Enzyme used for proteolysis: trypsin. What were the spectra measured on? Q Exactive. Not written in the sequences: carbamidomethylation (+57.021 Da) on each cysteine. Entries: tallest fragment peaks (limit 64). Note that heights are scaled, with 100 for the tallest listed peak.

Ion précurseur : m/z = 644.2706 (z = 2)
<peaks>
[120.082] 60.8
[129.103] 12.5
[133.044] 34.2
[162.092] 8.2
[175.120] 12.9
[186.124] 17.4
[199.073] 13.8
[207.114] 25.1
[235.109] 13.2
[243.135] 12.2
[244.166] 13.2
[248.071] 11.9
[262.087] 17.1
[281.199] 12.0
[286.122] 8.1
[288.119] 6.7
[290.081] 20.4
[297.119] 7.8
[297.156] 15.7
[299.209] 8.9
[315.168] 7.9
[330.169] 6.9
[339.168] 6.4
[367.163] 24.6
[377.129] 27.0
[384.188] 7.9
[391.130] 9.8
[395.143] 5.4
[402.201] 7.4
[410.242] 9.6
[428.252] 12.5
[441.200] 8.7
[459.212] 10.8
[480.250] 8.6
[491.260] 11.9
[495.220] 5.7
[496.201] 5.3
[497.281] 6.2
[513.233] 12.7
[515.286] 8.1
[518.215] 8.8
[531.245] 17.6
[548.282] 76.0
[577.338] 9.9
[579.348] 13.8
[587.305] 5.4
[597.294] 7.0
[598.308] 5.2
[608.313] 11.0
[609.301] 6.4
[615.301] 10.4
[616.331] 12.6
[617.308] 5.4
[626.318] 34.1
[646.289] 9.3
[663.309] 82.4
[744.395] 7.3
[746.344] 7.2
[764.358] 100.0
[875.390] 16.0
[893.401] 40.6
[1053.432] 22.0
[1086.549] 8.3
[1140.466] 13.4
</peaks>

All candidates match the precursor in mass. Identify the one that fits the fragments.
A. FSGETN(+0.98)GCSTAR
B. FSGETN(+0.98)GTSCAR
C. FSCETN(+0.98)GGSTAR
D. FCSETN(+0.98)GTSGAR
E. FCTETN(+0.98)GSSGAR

(C)
How many b and y ions match? 4 for A, 4 for B, 10 for C, 8 for D and 2 for E.

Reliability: 0.99
Fragment ions: y8+ 764.358, y7+ 663.309, y6+ 548.282, F immonium 120.082, y9+ 893.401, C(cam) immonium 133.044, b3-H2O+ 377.129, a2+ 207.114, y10+ 1053.432, int(CE) 290.081, int(CE-CO) 262.087, y9-H2O+ 875.390, y11+ 1140.466, b2+ 235.109, y1+ 175.120, int(SC) 248.071, y5+ 491.260, int(CET) 391.130, y7-NH3+ 646.289, y10-H2O++ 518.215, y8-H2O+ 746.344, b3+ 395.143